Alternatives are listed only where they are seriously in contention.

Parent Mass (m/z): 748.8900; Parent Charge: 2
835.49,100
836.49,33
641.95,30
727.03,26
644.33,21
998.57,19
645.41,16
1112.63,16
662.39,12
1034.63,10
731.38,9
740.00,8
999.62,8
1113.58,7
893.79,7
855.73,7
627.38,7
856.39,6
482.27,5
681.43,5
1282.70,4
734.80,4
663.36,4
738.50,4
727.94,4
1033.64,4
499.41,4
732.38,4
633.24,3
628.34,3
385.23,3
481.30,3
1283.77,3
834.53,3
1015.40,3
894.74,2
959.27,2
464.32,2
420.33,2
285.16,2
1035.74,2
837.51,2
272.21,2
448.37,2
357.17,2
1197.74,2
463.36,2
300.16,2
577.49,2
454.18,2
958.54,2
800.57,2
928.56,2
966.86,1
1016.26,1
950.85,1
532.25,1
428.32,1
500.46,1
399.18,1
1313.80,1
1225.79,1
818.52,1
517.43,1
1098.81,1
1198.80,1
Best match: TIGLNYPGGPQVDR[Label:13C(6)15N(4)]
Est. probability: 99%
Theoretical neutral mass: 1495.7659 Da
Precursor error: -0.3 ppm
Explained intensity: 67%
Backbone bonds with an ion: 8 of 13
Protein: tRNA N6-adenosine threonylcarbamoyltransferase (tsaD, A6QIP6)
Protein's organism: Staphylococcus aureus
Annotation: 272.21 b3 | 385.23 b4 | 481.30 b5-H2O | 482.27 b5-NH3 | 499.41 b5 | 500.46 b5+i | 641.95 y12^2 | 644.33 b6-H2O | 662.39 b6 | 681.43 y6 | 731.38 a7 | 738.50 y7 | 740.00 precursor-H2O^2 | 835.49 y8 | 836.49 y8+i | 856.39 b9-NH3 | 998.57 y9 | 999.62 y9+i | 1112.63 y10 | 1113.58 y10+i | 1197.74 b12 | 1198.80 b12+i | 1282.70 y12 | 1283.77 y12+i

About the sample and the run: Origin (species): Staphylococcus aureus subsp. aureus str. Newman. Sample details: strain: Newman; material: cells; medium: chemically defined medium without methionine; treatment: methionine addition after methionine deprivation; dose: 10 mM methionine. Enzymatic digestion was performed using trypsin. Fragment masses are of low resolution, good to about 0.5 m/z.